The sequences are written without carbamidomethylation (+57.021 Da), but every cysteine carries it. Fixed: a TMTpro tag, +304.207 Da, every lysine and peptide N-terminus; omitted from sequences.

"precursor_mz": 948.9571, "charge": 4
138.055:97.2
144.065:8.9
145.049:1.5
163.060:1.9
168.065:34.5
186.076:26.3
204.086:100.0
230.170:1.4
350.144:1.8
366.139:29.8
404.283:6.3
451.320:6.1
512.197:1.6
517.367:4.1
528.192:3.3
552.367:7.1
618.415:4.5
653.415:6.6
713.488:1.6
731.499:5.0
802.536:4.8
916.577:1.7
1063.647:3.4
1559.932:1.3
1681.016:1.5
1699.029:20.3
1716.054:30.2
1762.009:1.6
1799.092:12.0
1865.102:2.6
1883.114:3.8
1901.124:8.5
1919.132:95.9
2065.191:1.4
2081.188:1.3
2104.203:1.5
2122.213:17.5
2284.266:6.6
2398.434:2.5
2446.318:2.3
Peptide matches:
1. VLTLANFTTK with an N-glycan of about 2077 Da, composition not settled, 90%
Measured neutral mass: 3791.799 Da
Identified fragments:
138.055:97.2 oxonium HexNAc fragment
144.065:8.9 oxonium HexNAc fragment
145.049:1.5 none
163.060:1.9 none
168.065:34.5 oxonium HexNAc-2H2O
186.076:26.3 oxonium HexNAc-H2O
204.086:100.0 oxonium HexNAc
230.170:1.4 none
350.144:1.8 none
366.139:29.8 oxonium HexHexNAc
404.283:6.3 b1
451.320:6.1 y1
512.197:1.6 oxonium HexHexNAcFuc
517.367:4.1 b2
528.192:3.3 oxonium Hex2HexNAc
552.367:7.1 y2
618.415:4.5 b3
653.415:6.6 y3
713.488:1.6 b4-18
731.499:5.0 b4
802.536:4.8 b5
916.577:1.7 b6
1063.647:3.4 b7
1559.932:1.3 none
1681.016:1.5 none
1699.029:20.3 none
1716.054:30.2 Y0
1762.009:1.6 none
1799.092:12.0 none
1865.102:2.6 none
1883.114:3.8 none
1901.124:8.5 none
1919.132:95.9 Y1
2065.191:1.4 Y1+Fuc
2081.188:1.3 none
2104.203:1.5 none
2122.213:17.5 Y2
2284.266:6.6 Y3
2398.434:2.5 none
2446.318:2.3 Y4

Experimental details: Sample from Rattus norvegicus. Conditions of this sample: material: hippocampus; time: young adult (8 weeks old at start); tmt mix: ethanol gavage and water gavage rats; fraction: 19. Enzymatic digestion was performed using trypsin. Instrument for these spectra: Q Exactive HF.